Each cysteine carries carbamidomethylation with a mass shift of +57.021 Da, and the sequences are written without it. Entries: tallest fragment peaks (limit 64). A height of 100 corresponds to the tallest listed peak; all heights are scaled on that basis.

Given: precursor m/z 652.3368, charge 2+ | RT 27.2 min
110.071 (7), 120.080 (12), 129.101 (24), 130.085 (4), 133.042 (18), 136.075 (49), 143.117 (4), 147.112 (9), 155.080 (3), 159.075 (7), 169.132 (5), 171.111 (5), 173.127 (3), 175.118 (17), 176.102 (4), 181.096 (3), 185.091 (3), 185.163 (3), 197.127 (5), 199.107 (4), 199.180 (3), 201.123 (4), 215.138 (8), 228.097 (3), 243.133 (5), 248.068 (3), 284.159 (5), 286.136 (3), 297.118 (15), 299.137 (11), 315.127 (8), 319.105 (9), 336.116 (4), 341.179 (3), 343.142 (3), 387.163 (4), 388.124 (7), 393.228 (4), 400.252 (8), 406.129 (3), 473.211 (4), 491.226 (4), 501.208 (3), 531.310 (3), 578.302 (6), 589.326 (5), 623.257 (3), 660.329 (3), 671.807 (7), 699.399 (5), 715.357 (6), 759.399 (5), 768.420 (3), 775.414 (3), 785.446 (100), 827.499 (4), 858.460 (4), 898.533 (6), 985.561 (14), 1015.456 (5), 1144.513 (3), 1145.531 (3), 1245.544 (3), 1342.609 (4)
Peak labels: Imm-C(cam) 133.04, b(2)+ 159.08, y(1)+ 175.12, internal-PVS 284.16, b(3)+ 319.11, b(4)-H2O+ 388.12, y(7)++ 393.23, b(5)-H2O+ 501.21, y(5)+ 589.33, y(7)-NH3+ 768.42, y(7)+ 785.45, y(8)+ 898.53, y(9)+ 985.56
Sequences that fit:
#1 TGCSIPVSVVER (very high, 99%)
PTMs: only the fixed ones | Elemental formula: C54H94N16O19S | Mass error: -0.9 ppm | Share of listed intensity explained: 39% | Cleavages seen: 6 of 11 | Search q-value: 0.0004 | Measured neutral mass: 1302.659 Da | Order not shown by the fragments: T1-G2, P6-V7, S8-E11
Further peaks fit a co-eluting peptide: YYDGLPTEGNEHGQAFR [z=3] - y(5)+ 578.30, y(6)+ 715.36, y(10)+ 1144.51, y(12)+ 1342.61

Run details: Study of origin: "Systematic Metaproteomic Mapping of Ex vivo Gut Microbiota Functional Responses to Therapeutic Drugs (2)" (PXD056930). Peptides were produced with trypsin as the protease. The instrument was Orbitrap Exploris 480, and the fragmentation method was HCD.